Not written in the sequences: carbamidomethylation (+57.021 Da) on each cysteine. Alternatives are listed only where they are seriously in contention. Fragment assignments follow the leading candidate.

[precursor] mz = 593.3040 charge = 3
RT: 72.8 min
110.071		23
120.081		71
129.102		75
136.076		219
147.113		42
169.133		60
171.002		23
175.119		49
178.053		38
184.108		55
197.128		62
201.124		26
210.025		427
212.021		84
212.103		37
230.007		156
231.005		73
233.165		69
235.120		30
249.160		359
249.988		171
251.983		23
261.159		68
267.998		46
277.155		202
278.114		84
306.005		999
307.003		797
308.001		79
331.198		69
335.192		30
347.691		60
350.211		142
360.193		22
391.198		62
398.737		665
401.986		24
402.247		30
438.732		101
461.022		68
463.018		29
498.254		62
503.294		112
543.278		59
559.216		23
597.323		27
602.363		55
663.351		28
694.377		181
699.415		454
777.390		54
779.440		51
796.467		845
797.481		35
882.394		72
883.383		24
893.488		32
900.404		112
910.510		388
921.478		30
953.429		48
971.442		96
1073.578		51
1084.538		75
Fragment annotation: {"129.102": "y1-H2O", "136.076": "Y immonium", "147.113": "y1", "201.124": "a2", "335.192": "y3", "347.691": "y6++", "498.254": "y4", "597.323": "y5", "694.377": "y6", "882.394": "b8-H2O", "883.383": "b8-NH3", "900.404": "b8", "953.429": "b9-H2O", "971.442": "b9"}
Leading candidate: EVIRDGDDALPVYSTK (prob. 90%)
Modified residues: none | Molecular formula: C77H124N20O28 | Calculated monoisotopic mass: 1776.8894 Da | Intensity explained: 12% | Backbone bonds with an ion: 7 of 15 | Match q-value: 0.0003 | Observed mass: 1776.890 Da | Stretches of unproven order: E1-D8, S14-T15

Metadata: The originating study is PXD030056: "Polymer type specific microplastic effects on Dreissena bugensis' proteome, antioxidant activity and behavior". Sample source (organism): Dreissena rostriformis bugensis. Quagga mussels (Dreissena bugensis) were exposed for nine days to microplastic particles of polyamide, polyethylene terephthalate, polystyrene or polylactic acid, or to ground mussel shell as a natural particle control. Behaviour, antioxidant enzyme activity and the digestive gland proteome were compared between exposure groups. Conditions of this sample: material: digestive gland. The digestion used trypsin. The mass spectrometer used for acquisition was Q Exactive HF-X.